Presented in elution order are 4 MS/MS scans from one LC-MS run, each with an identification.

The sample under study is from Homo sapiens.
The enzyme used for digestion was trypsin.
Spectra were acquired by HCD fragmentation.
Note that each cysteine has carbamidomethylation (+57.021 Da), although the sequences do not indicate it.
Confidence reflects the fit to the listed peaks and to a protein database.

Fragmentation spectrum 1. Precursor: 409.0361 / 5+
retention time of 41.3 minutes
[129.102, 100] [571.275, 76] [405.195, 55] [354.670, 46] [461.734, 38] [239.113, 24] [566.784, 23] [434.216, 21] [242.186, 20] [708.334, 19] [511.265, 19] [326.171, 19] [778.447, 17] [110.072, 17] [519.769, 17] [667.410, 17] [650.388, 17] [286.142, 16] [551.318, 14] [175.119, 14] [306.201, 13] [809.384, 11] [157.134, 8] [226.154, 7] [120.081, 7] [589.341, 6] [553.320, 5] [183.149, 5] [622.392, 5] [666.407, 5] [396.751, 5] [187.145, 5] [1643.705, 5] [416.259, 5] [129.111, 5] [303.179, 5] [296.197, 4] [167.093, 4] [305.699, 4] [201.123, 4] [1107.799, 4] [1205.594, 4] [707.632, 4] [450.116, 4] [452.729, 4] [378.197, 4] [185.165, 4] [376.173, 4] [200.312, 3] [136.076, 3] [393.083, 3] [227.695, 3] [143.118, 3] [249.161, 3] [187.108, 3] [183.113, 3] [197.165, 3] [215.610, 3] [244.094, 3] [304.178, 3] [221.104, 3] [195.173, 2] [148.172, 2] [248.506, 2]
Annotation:
175.119 → y1 +R
303.179 → y2 +Q
434.216 → y3 +M
571.275 → y4 +H
286.142 → y4²⁺
708.334 → y5 +H
354.670 → y5²⁺
809.384 → y6 +T
405.195 → y6²⁺
461.734 → y7²⁺ +I
511.265 → y8²⁺ +V
242.186 → b2 +LK
396.751 → b7²⁺
452.729 → y7-H2O²⁺
566.784 → y9-NH3²⁺
221.104 → internal TH-H2O
226.154 → internal KP
239.113 → internal TH
326.171 → internal PID
376.173 → internal THH
551.318 → internal PKPID
650.388 → internal PKPIDV
110.072 → Imm-H
Possible peptides:
#1 LKPKPIDVQVITHHMQR as its M+1 isotope, probability 0.90
PTMs: none; Precursor neutral mass: 2040.144 Da (M+1 peak)

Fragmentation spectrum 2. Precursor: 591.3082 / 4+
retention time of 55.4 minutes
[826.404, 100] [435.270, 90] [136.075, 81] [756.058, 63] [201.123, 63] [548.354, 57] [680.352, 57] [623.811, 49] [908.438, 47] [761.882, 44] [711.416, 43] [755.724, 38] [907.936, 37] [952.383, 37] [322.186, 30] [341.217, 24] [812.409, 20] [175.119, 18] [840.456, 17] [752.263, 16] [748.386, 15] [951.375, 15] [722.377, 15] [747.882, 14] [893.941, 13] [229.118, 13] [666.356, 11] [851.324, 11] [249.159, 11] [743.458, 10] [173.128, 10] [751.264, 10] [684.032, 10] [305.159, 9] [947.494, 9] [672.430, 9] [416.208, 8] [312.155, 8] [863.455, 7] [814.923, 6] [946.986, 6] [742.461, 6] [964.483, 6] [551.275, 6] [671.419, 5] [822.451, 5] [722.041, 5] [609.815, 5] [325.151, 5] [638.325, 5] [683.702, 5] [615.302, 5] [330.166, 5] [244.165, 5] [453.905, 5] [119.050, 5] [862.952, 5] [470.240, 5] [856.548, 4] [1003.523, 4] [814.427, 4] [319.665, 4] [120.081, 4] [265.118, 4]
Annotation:
175.119 → y1 +R
322.186 → y2 +F
435.270 → y3 +I
548.354 → y4 +I
711.416 → y5 +Y
840.456 → y6 +E
1003.523 → y7 +Y
814.427 → y12²⁺
862.952 → y13²⁺ +P
683.702 → y16³⁺ +RPA
722.041 → y17³⁺ +D
755.724 → y18³⁺ +T
638.325 → b6
319.665 → b6²⁺
623.811 → b11²⁺
416.208 → b11³⁺
680.352 → b12²⁺ +I
453.905 → b12³⁺
761.882 → b13²⁺ +Y
826.404 → b14²⁺ +E
551.275 → b14³⁺
907.936 → b15²⁺ +Y
964.483 → b16²⁺ +I
305.159 → y2-NH3
822.451 → y6-H2O
615.302 → b11-NH3²⁺
722.377 → internal PPREEI
120.081 → Imm-F
136.075 → Imm-Y
684.032 → y16³⁺ M+1
756.058 → y18³⁺ M+1
814.923 → y12²⁺ M+1
863.455 → y13²⁺ M+1
908.438 → b15²⁺ M+1
Possible peptides:
#1 PTDRPAPPREEIYEYIIFR, probability 0.99
PTMs: none; Precursor neutral mass: 2361.204 Da

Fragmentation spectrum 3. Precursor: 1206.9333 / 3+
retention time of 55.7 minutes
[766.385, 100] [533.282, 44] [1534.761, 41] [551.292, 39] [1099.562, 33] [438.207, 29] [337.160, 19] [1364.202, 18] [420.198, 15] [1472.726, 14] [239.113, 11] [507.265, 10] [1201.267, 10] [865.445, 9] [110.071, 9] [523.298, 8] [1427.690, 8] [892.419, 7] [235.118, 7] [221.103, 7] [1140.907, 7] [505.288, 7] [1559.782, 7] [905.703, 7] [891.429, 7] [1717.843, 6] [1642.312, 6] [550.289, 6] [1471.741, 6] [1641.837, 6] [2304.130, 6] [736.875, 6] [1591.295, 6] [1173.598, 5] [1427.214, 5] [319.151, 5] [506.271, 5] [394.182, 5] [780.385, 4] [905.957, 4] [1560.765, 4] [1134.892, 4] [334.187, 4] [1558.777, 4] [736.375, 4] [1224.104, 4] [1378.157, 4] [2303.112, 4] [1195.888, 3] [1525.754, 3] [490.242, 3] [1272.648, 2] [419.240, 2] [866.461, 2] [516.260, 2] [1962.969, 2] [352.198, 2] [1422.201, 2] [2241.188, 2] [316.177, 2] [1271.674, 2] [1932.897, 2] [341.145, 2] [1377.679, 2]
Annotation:
419.240 → y3 +PFR
506.271 → y4 +S
766.385 → y6 +PY
865.445 → y7 +V
1099.562 → y9 +PH
550.289 → y9²⁺
1472.726 → y12 +PFQ(deam)
736.875 → y12²⁺
1559.782 → y13 +S
780.385 → y13²⁺
1717.843 → y15 +SA
1932.897 → y18 +GSA
1224.104 → y23²⁺
1422.201 → y27²⁺
1534.761 → y29²⁺ +PQ
1591.295 → y30²⁺ +L
1641.837 → y31²⁺ +T
337.160 → b3 +AQH
438.207 → b4 +T
551.292 → b5 +L
891.429 → b8 +PQD
1271.674 → b12
1377.679 → b27²⁺
1427.214 → b28²⁺ +V
1525.754 → y29-H2O²⁺
319.151 → b3-H2O
420.198 → b4-H2O
533.282 → b5-H2O
523.298 → a5
1201.267 → p-NH3³⁺
221.103 → internal HT-H2O
235.118 → internal PH
239.113 → internal HT
334.187 → internal PHV
341.145 → internal PQD
352.198 → internal HTL
110.071 → Imm-H
Possible peptides:
#1 AQHTLPQDPAIVQSSLGSASASPFQ(deam)PHVPYSPFR, probability 0.85
PTMs: deamidation on Q25; Precursor neutral mass: 3617.778 Da

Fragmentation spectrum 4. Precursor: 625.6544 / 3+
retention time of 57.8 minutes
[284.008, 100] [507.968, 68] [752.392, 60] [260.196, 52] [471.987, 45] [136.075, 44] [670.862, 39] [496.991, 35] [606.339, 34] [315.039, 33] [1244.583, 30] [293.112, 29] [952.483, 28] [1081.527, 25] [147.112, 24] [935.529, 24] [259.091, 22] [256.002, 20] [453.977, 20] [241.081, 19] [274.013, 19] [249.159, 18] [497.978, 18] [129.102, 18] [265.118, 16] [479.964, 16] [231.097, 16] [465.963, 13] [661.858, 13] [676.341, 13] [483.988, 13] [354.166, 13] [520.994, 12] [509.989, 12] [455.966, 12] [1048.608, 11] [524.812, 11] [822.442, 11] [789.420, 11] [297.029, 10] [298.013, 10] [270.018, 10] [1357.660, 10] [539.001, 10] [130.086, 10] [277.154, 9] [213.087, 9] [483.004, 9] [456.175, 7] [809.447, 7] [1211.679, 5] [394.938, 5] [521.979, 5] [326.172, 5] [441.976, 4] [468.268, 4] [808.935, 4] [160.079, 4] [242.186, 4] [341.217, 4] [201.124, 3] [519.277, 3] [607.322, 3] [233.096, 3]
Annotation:
147.112 → y1 +K
260.196 → y2 +I
519.277 → y5 +GSD
822.442 → y7 +FR
935.529 → y8 +I
468.268 → y8²⁺
1048.608 → y9 +I
524.812 → y9²⁺
1211.679 → y10 +Y
606.339 → y10²⁺
670.862 → y11²⁺ +E
752.392 → y12²⁺ +Y
808.935 → y13²⁺ +I
259.091 → b2 +EE
129.102 → y1-H2O
130.086 → y1-NH3
242.186 → y2-H2O
661.858 → y11-H2O²⁺
241.081 → b2-H2O
354.166 → b3-H2O
231.097 → a2
456.175 → internal YEY
136.075 → Imm-Y
Possible peptides:
#1 EEIYEYIIFRGSDIK, probability 0.99
PTMs: none; Precursor neutral mass: 1873.941 Da